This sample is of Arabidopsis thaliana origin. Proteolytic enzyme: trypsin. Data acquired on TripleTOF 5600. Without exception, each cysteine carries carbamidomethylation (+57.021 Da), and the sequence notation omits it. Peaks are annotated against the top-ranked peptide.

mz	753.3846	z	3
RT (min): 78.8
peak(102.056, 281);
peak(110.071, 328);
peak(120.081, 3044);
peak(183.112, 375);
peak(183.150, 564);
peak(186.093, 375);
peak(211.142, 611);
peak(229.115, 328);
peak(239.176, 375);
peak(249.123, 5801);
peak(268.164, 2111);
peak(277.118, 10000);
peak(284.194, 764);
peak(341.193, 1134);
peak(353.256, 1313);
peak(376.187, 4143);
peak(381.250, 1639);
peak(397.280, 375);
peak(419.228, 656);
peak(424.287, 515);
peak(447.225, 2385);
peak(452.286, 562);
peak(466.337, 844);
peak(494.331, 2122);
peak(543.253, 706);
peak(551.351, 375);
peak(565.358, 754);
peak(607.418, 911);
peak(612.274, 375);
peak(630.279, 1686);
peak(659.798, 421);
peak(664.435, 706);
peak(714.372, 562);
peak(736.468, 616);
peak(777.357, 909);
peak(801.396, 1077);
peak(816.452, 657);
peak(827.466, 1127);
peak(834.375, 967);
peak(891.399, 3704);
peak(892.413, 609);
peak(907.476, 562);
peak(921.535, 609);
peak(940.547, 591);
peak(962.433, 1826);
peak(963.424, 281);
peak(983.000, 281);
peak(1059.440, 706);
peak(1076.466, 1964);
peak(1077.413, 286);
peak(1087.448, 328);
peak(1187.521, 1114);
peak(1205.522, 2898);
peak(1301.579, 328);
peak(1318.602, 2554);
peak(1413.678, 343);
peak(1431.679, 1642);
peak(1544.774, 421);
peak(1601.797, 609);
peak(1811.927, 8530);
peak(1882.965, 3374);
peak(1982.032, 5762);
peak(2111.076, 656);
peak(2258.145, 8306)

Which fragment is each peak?
y3 +GHK 341.193
y5 +SD 543.253
y6 +S 630.279
y7 +F 777.357
y8 +G 834.375
y9 +G 891.399
y10 +A 962.433
y11 +N 1076.466
y12 +E 1205.522
y13 +I 1318.602
y13++ 659.798
y14 +L 1431.679
y15 +L 1544.774
y16 +G 1601.797
y16++ 801.396
y18 +PL 1811.927
y19 +A 1882.965
y20 +V 1982.032
y21 +E 2111.076
b2 +FE 277.118
b3 +V 376.187
b4 +A 447.225
b7 +PLG 714.372
b8 +L 827.466
b9 +L 940.547
y6-H2O 612.274
y11-NH3 1059.440
y12-H2O 1187.521
y13-NH3 1301.579
y14-H2O 1413.678
y20-NH3++ 983.000
a2 249.123
a4 419.228
parent 2258.145
internal PL-CO 183.150
internal PL 211.142
internal VAP 268.164
internal VAPL 381.250
internal LGLL 397.280
internal PLGLL 494.331
internal PLGLLI 607.418
imm E 102.056
imm H 110.071
imm F 120.081

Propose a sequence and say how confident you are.
- FEVAPLGLLIENAGGFSSDGHK 99%

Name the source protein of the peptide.
Sedoheptulose-1,7-bisphosphatase, chloroplastic (At3g55800, P46283), residues 326 to 347 (not unique: other genes encoding it, 1).

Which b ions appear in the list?
b2, b3, b4, b7, b8 and b9.

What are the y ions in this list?
y3, y5, y6, y7, y8, y9, y10, y11, y12, y13, y14, y15, y16, y18, y19, y20 and y21.

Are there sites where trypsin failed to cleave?
There are none.